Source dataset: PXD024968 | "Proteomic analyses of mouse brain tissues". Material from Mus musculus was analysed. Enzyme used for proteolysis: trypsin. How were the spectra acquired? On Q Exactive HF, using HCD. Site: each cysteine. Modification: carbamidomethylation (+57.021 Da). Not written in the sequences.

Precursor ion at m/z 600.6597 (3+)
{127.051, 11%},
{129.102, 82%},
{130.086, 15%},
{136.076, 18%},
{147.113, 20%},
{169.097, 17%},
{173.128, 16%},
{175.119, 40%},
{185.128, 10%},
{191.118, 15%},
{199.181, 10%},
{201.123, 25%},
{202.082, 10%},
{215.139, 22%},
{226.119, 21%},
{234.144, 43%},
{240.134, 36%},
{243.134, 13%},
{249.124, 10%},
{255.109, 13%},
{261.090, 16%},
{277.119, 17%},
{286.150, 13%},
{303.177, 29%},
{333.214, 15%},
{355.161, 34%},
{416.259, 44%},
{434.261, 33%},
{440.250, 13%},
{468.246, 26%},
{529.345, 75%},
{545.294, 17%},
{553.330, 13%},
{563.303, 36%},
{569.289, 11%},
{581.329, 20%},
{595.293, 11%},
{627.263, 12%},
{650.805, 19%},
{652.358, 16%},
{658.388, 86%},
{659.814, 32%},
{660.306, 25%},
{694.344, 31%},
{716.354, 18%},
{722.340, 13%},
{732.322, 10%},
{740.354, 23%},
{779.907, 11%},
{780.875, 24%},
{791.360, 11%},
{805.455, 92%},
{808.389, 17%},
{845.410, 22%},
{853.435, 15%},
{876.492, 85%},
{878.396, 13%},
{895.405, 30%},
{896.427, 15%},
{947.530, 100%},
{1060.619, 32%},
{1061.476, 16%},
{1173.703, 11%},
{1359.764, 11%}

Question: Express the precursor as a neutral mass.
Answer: By the relation M = (m/z − 1.00728) × 3, M is 1798.957 Da.

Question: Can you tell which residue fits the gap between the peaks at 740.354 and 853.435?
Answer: The peaks are 113.081 apart, matching leucine or isoleucine (L/I) with residue mass 113.084.

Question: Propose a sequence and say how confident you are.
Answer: GSQPAGELLAAFELIQR
Confidence: almost certain
Could also be: n/a

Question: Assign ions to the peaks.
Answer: b2-H2O = 127.051 | PA internal = 169.097 | y1 = 175.119 | LA internal = 185.128 | EL-CO internal = 215.139 | QP internal = 226.119 | EL internal = 243.134 | FE-CO internal = 249.124 | b3-H2O = 255.109 | FE internal = 277.119 | y2-NH3 = 286.150 | y2 = 303.177 | PAGE internal = 355.161 | y3 = 416.259 | PAGEL internal = 468.246 | y4 = 529.345 | PAGELL internal = 581.329 | y5 = 658.388 | b8-H2O = 722.340 | b8 = 740.354 | y6 = 805.455 | b9 = 853.435 | y7 = 876.492 | y8 = 947.530 | y9 = 1060.619 | y10 = 1173.703 | y12 = 1359.764

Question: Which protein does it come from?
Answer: Dysferlin (Dysf, Q9ESD7), residues 1273 to 1289.

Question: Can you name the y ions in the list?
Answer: y1, y2, y3, y4, y5, y6, y7, y8, y9, y10 and y12.